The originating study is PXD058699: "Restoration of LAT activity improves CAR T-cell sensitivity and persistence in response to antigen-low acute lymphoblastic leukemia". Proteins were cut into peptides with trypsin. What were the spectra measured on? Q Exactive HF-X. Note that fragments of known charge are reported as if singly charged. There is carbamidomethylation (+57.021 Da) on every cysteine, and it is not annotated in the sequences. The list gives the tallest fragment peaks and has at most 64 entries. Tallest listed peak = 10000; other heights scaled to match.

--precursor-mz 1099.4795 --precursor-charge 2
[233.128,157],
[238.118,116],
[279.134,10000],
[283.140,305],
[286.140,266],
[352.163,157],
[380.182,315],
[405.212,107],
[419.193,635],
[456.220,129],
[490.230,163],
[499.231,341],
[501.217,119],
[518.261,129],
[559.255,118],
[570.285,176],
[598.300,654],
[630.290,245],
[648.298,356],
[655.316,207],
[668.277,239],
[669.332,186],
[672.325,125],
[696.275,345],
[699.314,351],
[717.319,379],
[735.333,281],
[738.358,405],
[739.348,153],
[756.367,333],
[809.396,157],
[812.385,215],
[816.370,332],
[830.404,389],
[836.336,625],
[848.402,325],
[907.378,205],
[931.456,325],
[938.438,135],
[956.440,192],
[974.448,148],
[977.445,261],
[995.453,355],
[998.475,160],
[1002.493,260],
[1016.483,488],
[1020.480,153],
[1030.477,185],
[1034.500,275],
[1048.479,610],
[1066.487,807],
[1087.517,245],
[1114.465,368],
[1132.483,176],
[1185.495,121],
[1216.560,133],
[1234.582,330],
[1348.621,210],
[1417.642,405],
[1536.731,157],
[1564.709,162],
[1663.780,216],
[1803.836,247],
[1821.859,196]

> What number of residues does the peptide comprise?
21 residues long.

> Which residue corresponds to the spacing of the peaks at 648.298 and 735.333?
The peaks are 87.035 apart, matching serine (S) with residue mass 87.032.

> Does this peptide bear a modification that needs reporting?
Yes, the peptide bears oxidation on M10 and phosphorylation on S15.

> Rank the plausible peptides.
#1 LGDFGSASIM(+15.99)APANS(+79.97)FVGTPY (confidence 85%)
#2 LGDFGSASIM(+15.99)APANSFVGT(+79.97)PY (confidence 15%)
The peaks do not settle the modification site.

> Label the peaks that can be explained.
279.134: y2
283.140: int(PAN)
286.140: b3
380.182: y3
405.212: int(FVGT)
419.193: y4-H2O
490.230: b5
518.261: y5-H2O
559.255: b6-H2O
630.290: b7-H2O
648.298: b7
696.275: int(PANS(+79.97)FV)
717.319: b8-H2O
735.333: b8
830.404: b9-H2O
931.456: b10-CH4SO
977.445: b10-H2O
995.453: b10
1002.493: b11-CH4SO
1034.500: y10-H3PO4
1048.479: b11-H2O
1066.487: b11
1114.465: y10-H2O
1132.483: y10
1185.495: y11-H2O
1216.560: b13-H2O
1234.582: b13
1348.621: b14
1417.642: b15-H3PO4
1564.709: b16-H3PO4
1663.780: b17-H3PO4
1821.859: b19-H3PO4

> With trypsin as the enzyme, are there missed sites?
No missed cleavages.

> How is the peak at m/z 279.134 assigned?
It is y2 at m/z 279.134: the last 2 residues (PY), charge 1+.